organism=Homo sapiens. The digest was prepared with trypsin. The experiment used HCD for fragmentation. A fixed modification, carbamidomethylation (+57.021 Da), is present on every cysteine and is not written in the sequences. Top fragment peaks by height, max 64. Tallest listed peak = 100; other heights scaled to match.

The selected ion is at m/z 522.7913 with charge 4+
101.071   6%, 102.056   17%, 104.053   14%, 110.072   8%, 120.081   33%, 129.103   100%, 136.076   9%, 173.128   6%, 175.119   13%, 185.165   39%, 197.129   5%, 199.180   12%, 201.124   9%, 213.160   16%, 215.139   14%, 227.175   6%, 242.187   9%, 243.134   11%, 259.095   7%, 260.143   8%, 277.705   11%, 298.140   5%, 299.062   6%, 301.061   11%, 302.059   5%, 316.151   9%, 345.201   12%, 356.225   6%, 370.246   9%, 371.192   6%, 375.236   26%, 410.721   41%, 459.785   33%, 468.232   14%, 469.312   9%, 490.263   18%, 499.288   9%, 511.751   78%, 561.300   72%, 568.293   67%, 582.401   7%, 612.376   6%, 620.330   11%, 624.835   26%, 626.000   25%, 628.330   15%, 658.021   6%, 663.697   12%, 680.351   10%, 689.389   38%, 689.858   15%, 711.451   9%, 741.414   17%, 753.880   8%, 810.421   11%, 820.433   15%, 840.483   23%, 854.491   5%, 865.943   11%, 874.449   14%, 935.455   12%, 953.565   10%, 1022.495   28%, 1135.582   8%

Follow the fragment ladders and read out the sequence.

The uncharged mass of the precursor at m/z 522.7913 (4+) is 2087.136 Da.

With water plus a proton (19.018) as the starting point, the y ladder from the C-terminus reads:
y1 175.119: +156.101 = R
y3 375.236: +200.117 = possibly L/I + S, or T + V
y4 490.263: +115.027 = D
y5 561.300: +71.037 = A
y6 689.389: +128.089 = K
y7 820.433: +131.044 = M
y8 935.455: +115.022 = D
y9 1022.495: +87.040 = S
y10 1135.582: +113.087 = L/I
Gap from the last y ion to MH+: 952.56 = residues not identified by this step

The b series goes from the N-terminus, and its starting value is a proton (1.007):
b2 213.160: +212.153 = possibly L/I + V
b4 469.312: +256.152 = possibly K + Q
b5 582.401: +113.089 = L/I
b7 840.483: +258.082 = a gap consistent with E + E
b8 953.565: +113.082 = L/I

What the steps support is (212.153 Da)(256.152 Da)L(258.082 Da)LLSDMKAD(200.117 Da)R; they leave the rest open. Mass does not tell L from I, so L stands for either.

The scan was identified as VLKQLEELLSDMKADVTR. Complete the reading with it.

- VL: calculated 212.152, observed 212.153
- KQ: calculated 256.154, observed 256.152
- EE: calculated 258.085, observed 258.082
- VT: calculated 200.116, observed 200.117
Whole peptide: calculated 2087.130 Da, measured 2087.136.

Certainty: 99%
Peak identities:
  175.119 y1
  375.236 y3
  490.263 y4
  561.300 y5
  689.389 y6
  345.201 y6²⁺
  820.433 y7
  410.721 y7²⁺
  935.455 y8
  468.232 y8²⁺
  1022.495 y9
  511.751 y9²⁺
  1135.582 y10
  568.293 y10²⁺
  624.835 y11²⁺
  753.880 y13²⁺
  810.421 y14²⁺
  874.449 y15²⁺
  626.000 y16³⁺
  663.697 y17³⁺
  213.160 b2
  469.312 b4
  582.401 b5
  356.225 b6²⁺
  840.483 b7
  953.565 b8
  680.351 y12-H2O²⁺
  865.943 y15-NH3²⁺
  185.165 a2
  173.128 int(LS-CO)
  199.180 int(LL-CO)
  201.124 int(LS)
  215.139 int(LE-CO)
  227.175 int(LL)
  242.187 int(LK)
  243.134 int(LE)
  259.095 int(EE)
  260.143 int(MK)
  298.140 int(LSD-H2O)
  316.151 int(LSD)
  370.246 int(LKQ)
  371.192 int(QLE)
  499.288 int(KQLE)
  101.071 immonium Q
  102.056 immonium E
  104.053 immonium M